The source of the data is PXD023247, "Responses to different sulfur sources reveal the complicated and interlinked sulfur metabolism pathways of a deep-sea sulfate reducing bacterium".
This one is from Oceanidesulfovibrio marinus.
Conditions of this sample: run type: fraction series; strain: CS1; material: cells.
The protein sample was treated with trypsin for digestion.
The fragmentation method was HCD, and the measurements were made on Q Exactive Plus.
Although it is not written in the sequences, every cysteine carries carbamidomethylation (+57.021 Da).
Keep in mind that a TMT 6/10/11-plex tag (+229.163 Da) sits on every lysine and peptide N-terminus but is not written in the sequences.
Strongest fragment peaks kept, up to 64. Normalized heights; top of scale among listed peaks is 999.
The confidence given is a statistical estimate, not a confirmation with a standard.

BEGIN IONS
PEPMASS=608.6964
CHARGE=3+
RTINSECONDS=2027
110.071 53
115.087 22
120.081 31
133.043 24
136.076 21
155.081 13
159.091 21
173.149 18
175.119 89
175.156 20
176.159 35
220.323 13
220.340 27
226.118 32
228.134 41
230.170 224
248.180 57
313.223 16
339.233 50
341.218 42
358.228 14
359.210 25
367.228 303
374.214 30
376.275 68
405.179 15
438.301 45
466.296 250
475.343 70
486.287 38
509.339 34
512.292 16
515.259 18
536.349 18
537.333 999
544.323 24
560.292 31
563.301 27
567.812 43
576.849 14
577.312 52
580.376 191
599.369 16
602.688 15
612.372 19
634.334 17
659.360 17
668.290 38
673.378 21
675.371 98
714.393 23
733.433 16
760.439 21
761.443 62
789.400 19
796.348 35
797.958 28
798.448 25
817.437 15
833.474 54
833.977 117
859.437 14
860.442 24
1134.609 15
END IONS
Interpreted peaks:
* 376.275 = y1 +K
* 475.343 = y2 +V
* 612.372 = y6(2+)
* 733.433 = y8(2+) +IE
* 359.210 = b1 +E
* 544.323 = b5(2+)
* 675.371 = b7(2+) +FD
* 602.688 = p-H2O(3+)
* 120.081 = imm F
* 230.170 = intact tag
Peptide call: EIEKEFDVK [very likely]
Theoretical neutral mass: 1823.0649 Da
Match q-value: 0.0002
Protein match: Response regulator (DQK91_12700, A0A6P1ZI66)
Residues: 72-80
Species: Oceanidesulfovibrio marinus
Observed mass: 1823.067 Da
Probably co-isolated: QQLDTM[Oxidation]ADLWAQR (3+), giving y1 175.119, y3 374.214, b2 486.287, y4 560.292, b3 599.369, y5 673.378, b4 714.393, y7 859.437